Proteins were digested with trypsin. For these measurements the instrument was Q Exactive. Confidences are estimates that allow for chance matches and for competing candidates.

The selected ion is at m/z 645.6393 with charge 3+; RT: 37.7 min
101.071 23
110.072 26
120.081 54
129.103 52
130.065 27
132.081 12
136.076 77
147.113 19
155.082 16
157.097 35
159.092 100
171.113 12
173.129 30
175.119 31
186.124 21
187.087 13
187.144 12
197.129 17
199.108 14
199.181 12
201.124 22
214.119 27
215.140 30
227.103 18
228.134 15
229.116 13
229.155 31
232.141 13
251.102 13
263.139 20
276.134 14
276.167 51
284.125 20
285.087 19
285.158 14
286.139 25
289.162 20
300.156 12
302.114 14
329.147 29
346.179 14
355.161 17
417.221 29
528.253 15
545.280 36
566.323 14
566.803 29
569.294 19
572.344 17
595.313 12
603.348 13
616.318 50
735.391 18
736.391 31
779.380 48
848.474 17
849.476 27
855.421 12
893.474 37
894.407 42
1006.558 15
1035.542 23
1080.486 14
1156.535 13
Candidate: TPEQLQSAWDYAQQGGR, firm, 99%
Chemical formula: C83H123N25O29
Bonds covered: 11 of 16
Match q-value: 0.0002
Measured neutral mass: 1933.896 Da
Annotated peaks:
101.07 → immonium Q
136.08 → immonium Y
159.09 → immonium W
171.11 → a2
175.12 → y1
199.11 → b2
232.14 → y2
289.16 → y3
300.16 → a3
355.16 → internal PEQ
417.22 → y4
528.25 → y5-17
545.28 → y5
569.29 → b5
616.32 → y6
779.38 → y7
855.42 → b8
894.41 → y8
1080.49 → y9
1156.54 → b10